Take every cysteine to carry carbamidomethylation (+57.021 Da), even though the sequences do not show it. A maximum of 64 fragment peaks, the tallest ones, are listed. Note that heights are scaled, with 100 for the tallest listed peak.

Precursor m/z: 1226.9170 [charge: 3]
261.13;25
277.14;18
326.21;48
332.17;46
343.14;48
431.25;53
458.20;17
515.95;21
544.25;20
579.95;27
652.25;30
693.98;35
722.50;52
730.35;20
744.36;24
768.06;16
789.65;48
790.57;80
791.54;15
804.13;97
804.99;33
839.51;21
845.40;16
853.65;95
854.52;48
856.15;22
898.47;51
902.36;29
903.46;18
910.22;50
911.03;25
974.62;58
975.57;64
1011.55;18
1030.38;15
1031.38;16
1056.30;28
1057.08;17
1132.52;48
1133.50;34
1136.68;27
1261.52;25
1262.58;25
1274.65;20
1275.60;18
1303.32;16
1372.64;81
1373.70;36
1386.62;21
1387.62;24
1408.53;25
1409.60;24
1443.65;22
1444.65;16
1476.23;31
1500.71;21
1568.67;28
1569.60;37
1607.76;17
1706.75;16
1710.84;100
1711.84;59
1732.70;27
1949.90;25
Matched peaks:
  261.13 y2
  332.17 y3
  343.14 b2
  431.25 y4
  515.95 b9++
  544.25 y5
  579.95 b11++
  652.25 b5
  693.98 b13++
  722.50 b14++
  730.35 y6
  804.13 b15++
  845.40 y7
  853.65 b16++
  902.36 b7
  903.46 b7 M+1
  910.22 b17++
  974.62 b18++
  1030.38 b9
  1056.30 b19++
  1132.52 y10
  1133.50 y10 M+1
  1261.52 y11 or y21++
  1386.62 b13
  1408.53 y12 or b25-H2O++
  1443.65 b14
  1444.65 b14 M+1
  1568.67 y13
Likeliest peptide: WRPPDHIGAAGLDGYVLEYCFEGTEDWIVANK
Match probability: 0.99
Modifications: only the fixed ones; Formula: C168H240N42O50S; Precursor error: +1.2 ppm; Explained intensity: 46%; Backbone bonds with an ion: 19 of 31; Precursor neutral mass: 3677.729 Da; Order taken from the database: W1-R2, P3-D5, H6-I7, G8-A9, A10-G11, L12-D13, C20-E22, G23-E25, N31-K32

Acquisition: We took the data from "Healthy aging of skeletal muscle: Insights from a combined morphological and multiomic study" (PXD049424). Taxonomy: Homo sapiens. Recorded for this sample: material: skeletal muscle biopsy; clinical group: healthy (no neuromuscular disorder); extract: whole tissue protein lysate, tryptic digest. Protein cleavage by trypsin. How were the spectra acquired? On Orbitrap Fusion Lumos, using HCD. Fragments were measured at unit resolution, so match them within 0.5 m/z.